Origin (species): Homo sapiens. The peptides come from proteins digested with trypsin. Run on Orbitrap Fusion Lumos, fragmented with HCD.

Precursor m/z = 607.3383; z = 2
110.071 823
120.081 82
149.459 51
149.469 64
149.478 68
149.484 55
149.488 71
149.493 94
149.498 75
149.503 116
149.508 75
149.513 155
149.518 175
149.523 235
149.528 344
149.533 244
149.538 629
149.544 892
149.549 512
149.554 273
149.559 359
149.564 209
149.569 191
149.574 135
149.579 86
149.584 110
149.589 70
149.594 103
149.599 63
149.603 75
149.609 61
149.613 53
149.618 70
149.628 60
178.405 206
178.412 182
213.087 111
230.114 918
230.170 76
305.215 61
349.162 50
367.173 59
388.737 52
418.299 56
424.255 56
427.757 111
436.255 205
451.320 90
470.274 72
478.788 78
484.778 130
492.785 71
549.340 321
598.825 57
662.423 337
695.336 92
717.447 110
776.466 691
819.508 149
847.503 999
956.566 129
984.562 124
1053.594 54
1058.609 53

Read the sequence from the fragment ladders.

The precursor, m/z 607.3383 with charge state 2+, has neutral mass 1212.662 Da.

Starting from a proton (1.007), the b series reads from the N-terminus:
b1 436.255: +435.248 = M with the terminal +304.21
b2 549.340: +113.085 = L/I
b3 662.423: +113.083 = L/I
b4 776.466: +114.043 = N
b5 847.503: +71.037 = A
b6 984.562: +137.059 = H
What is left from the last b ion to MH+ less water: 211.10 = a gap that may be N + P (this step gives no order)

That gives (tmtpro)-MLLNAH<gap 211.10>; these steps do not settle the rest. Leu and Ile weigh the same, so both are written L.

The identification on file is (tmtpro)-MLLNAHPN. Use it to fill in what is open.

PN weighs 211.096, for the gap of 211.10.
Peptide mass: 1212.661 Da (calculated).

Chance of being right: 98%
Peak annotations:
| m/z | ion |
|---|---|
| 847.50 | b5 |
| 230.11 | y2 |
| 110.07 | imm. H |
| 776.47 | b4 |
| 662.42 | b3 |
| 549.34 | b2 |
| 436.26 | b1 |
| 819.51 | a5 |
| 956.57 | a6 |
| 984.56 | b6 |
| 213.09 | y2-NH3 |
| 492.79 | b6(2+) |
| 305.22 | intact tag |
| 367.17 | y3 |
| 598.83 | precursor-NH3(2+) |
| 349.16 | y3-H2O |